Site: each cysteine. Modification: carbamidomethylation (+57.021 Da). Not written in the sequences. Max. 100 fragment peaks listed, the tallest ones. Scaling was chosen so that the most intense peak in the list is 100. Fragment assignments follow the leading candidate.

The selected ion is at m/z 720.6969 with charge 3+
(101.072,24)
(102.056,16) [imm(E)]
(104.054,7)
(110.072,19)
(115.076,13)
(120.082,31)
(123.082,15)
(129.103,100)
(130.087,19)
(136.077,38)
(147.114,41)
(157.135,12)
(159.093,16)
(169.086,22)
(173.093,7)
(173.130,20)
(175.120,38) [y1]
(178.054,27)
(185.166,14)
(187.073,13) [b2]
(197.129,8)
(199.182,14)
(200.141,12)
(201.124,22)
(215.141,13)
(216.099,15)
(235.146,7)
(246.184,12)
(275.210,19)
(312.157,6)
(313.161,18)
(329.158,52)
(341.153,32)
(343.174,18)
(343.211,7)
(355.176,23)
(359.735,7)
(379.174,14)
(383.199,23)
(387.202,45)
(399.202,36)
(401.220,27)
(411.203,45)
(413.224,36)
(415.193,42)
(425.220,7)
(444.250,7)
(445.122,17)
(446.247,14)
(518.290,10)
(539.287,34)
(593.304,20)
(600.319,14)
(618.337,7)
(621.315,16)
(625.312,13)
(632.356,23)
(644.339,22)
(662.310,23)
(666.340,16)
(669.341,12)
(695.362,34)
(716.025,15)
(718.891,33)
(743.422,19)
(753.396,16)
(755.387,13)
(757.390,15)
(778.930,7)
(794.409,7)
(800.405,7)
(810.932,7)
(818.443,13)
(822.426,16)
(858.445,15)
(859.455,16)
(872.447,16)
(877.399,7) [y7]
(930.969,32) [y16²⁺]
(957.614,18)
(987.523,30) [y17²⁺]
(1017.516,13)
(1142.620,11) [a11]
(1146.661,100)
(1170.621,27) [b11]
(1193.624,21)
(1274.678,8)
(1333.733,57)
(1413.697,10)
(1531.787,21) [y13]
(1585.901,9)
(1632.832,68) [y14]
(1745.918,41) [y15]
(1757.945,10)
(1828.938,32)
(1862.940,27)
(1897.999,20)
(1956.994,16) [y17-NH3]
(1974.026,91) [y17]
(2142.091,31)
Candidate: ADIDLTKRAGELTEDEVER
Confidence: firm, 99%
Chemical formula: C89H150N26O36
Error: -0.8 ppm
Intensity explained: 18%
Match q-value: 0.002

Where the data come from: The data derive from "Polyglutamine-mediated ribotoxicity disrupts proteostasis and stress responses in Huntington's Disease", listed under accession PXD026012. Species in the dataset: Homo sapiens and Mus musculus. Polysome or detergent-resistant aggregate proteins precipitated with methanol-chloroform, reduced, alkylated and trypsin digested in urea. Peptides were separated by nanoLC on a C18 EASY-Spray column and analysed by data-dependent MS/MS on a Q Exactive Plus or Orbitrap Elite. Recorded for this sample: method: HCD, Orbitrap MS/MS peak list (MaxQuant). Proteins were cut into peptides with trypsin. Fragment peaks have been charge-reduced to 1+ wherever their charge could be determined.